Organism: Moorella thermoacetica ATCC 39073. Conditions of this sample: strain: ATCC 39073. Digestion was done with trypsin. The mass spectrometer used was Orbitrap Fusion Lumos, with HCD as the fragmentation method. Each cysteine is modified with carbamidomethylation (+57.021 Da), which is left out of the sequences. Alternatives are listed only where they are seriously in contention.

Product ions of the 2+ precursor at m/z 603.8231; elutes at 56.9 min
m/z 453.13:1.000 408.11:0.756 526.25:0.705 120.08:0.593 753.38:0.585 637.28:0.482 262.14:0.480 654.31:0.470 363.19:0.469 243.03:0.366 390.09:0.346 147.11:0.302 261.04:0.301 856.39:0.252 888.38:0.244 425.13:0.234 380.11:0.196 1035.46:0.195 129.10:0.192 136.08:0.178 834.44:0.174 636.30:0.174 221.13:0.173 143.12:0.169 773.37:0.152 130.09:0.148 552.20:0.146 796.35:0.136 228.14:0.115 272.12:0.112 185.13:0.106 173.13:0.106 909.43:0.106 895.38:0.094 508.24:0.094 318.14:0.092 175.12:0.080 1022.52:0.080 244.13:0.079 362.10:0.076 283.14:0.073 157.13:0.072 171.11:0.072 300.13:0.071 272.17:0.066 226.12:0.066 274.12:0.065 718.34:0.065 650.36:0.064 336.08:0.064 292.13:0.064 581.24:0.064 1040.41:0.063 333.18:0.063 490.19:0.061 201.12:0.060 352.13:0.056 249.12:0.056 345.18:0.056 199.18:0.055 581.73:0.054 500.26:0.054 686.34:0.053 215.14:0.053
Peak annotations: y1 +K (147.11) | y3 +GE (333.18) | y7 (796.35) | y8 +I (909.43) | y9 +L (1022.52) | b2 +IA (185.13) | y1-H2O (129.10) | y1-NH3 (130.09) | a2 (157.13) | imm(Y) (136.08)
Best candidate: IALINYADGEK [leaning, 80%] or something unlisted [doubtful, 20%]
Precursor neutral mass: 1205.632 Da